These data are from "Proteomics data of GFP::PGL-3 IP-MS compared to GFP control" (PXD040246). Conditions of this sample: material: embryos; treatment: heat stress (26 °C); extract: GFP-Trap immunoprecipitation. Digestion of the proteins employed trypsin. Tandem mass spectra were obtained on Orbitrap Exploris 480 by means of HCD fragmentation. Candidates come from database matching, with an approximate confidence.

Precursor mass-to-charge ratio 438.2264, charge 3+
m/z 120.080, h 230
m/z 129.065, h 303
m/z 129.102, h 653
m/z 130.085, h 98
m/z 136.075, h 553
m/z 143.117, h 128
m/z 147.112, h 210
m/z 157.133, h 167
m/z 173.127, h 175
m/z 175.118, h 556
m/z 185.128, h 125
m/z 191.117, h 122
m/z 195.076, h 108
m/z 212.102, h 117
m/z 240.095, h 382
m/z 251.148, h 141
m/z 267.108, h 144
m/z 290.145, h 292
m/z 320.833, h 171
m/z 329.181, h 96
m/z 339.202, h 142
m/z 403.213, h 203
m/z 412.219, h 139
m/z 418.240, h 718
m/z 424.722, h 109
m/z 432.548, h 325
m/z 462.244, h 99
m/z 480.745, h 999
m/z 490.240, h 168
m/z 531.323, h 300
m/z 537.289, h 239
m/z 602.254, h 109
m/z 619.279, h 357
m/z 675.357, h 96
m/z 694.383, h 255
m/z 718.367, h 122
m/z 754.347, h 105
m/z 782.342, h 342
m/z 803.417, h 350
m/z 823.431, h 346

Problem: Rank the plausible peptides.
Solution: [-17.0265]-QQLHEYIKDR (99%)

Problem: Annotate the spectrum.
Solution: 175.12 y1+ +R; 290.15 y2+ +D; 418.24 y3+ +K; 531.32 y4+ +I; 694.38 y5+ +Y; 823.43 y6+ +E; 412.22 y6++; 480.75 y7++ +H; 320.83 y7+++; 537.29 y8++ +L; 240.10 b2+ +[-17.0265]-QQ; 490.24 b4+ +LH; 619.28 b5+ +E; 782.34 b6+ +Y; 403.21 y6-H2O++; 602.25 b5-NH3+; 212.10 a2+; 462.24 a4+; 754.35 a6+; 432.55 p-NH3+++; 251.15 int LH; 267.11 int HE; 136.08 imm Y